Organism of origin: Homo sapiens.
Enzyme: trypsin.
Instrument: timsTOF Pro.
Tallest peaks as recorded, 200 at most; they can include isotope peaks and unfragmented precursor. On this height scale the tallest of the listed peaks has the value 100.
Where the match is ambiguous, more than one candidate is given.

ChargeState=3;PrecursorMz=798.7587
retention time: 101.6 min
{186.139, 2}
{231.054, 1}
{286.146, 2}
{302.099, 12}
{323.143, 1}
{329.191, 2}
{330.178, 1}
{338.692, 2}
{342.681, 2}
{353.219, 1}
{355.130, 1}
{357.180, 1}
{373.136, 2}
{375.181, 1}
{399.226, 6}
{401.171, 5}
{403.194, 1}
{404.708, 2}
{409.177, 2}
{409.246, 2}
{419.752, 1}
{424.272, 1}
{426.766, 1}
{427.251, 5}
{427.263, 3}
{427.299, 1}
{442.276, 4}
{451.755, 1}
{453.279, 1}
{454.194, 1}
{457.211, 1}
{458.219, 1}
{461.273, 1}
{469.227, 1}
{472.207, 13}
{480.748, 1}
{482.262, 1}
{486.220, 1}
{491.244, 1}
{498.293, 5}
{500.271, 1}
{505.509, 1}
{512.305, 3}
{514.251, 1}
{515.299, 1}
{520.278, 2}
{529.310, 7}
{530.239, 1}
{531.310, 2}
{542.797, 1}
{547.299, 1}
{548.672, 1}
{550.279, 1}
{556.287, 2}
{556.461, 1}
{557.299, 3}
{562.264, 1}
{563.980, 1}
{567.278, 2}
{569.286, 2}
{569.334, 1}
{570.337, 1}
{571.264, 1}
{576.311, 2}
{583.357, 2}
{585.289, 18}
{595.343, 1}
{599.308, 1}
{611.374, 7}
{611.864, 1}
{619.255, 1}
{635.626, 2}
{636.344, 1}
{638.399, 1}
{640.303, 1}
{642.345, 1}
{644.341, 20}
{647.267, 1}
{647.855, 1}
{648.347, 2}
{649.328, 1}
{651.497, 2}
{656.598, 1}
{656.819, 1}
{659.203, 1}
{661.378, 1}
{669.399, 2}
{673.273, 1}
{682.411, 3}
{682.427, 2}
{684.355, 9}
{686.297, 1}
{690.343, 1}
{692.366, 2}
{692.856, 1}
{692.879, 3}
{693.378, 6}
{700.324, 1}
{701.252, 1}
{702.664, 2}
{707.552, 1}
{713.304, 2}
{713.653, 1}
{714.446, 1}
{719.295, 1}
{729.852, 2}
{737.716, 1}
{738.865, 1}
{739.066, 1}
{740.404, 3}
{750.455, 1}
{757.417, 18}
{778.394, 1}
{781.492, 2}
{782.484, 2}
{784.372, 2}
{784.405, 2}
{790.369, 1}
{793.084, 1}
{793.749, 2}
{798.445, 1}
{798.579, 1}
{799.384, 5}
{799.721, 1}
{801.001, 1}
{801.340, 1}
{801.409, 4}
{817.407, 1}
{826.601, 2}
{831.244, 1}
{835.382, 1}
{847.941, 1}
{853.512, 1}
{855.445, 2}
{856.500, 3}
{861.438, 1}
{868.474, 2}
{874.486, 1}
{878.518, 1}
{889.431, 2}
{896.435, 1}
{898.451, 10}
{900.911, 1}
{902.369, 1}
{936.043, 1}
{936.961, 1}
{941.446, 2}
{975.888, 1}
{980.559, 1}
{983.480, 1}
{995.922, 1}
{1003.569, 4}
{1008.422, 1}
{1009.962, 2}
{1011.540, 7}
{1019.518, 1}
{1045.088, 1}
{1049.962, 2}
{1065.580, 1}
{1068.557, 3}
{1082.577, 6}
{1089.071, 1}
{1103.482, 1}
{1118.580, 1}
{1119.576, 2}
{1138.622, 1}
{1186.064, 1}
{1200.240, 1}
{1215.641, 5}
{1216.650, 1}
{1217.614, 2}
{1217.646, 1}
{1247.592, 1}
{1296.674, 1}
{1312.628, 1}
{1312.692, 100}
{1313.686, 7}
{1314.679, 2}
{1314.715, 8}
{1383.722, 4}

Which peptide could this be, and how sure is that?
1) DDAVALVDVIAPPDFVLDSPIGR [99%]

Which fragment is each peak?
* 442.276 = y4+
* 529.310 = y5+
* 644.341 = y6+
* 757.417 = y7+
* 856.500 = y8+
* 1003.569 = y9+
* 1118.580 = y10+
* 1215.641 = y11+
* 1312.692 = y12+
* 1383.722 = y13+
* 692.366 = y13++
* 302.099 = b3+
* 401.171 = b4+
* 472.207 = b5+
* 585.289 = b6+
* 684.355 = b7+
* 898.451 = b9+
* 1011.540 = b10+
* 1082.577 = b11+
* 740.404 = y7-NH3+
* 419.752 = y8-H2O++
* 599.308 = y11-H2O++
* 647.855 = y12-H2O++
* 648.347 = y12-NH3++
* 454.194 = b5-H2O+
* 567.278 = b6-H2O+
* 793.084 = prec-NH3+++
* 357.180 = internal-DAVA
* 399.226 = internal-ALVD
* 457.211 = internal-PPDF
* 1216.650 = y11+ M+1
* 1217.646 = y11+ M+2
* 1313.686 = y12+ M+1
* 1314.679 = y12+ M+2

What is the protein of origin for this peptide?
Peroxisomal acyl-coenzyme A oxidase 3 (ACOX3, O15254), residues 635 to 657.

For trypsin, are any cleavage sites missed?
The peptide contains none.